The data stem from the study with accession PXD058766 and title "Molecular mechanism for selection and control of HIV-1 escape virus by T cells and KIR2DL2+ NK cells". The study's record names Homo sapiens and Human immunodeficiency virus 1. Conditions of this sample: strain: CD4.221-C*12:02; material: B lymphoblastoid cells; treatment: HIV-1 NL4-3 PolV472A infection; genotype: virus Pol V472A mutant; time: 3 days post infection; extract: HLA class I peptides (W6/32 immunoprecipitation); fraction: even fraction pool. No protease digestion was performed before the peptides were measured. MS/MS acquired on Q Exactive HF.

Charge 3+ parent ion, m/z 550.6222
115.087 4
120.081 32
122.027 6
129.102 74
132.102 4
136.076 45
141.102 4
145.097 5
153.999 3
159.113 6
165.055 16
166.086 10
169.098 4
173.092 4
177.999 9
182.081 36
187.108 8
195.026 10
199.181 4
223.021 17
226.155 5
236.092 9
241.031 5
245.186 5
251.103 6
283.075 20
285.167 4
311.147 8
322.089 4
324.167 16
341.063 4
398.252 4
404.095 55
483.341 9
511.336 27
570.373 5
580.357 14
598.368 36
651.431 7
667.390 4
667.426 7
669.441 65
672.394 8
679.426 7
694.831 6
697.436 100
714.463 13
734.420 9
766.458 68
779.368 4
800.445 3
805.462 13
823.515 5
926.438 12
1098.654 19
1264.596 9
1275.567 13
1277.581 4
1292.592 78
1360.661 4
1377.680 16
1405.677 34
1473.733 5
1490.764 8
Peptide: KDEFTYEKGGHLIL
Confidence in the match: probable
Runners-up: n/a
Elemental formula: C76H116N18O23; Error: -0.8 ppm; Backbone bonds with an ion: 4 of 13; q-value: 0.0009; Organism: Homo sapiens; Observed mass: 1648.845 Da; Stretches of unproven order: K1-T5, Y6-H11
Explained peaks: Imm-F (120.08), y1+ (132.10), Imm-Y (136.08), y2+ (245.19), b5++ (311.15), b12-NH3++ (694.83), a11+ (1264.60), b11-NH3+ (1275.57), b11+ (1292.59), a12+ (1377.68), b12+ (1405.68)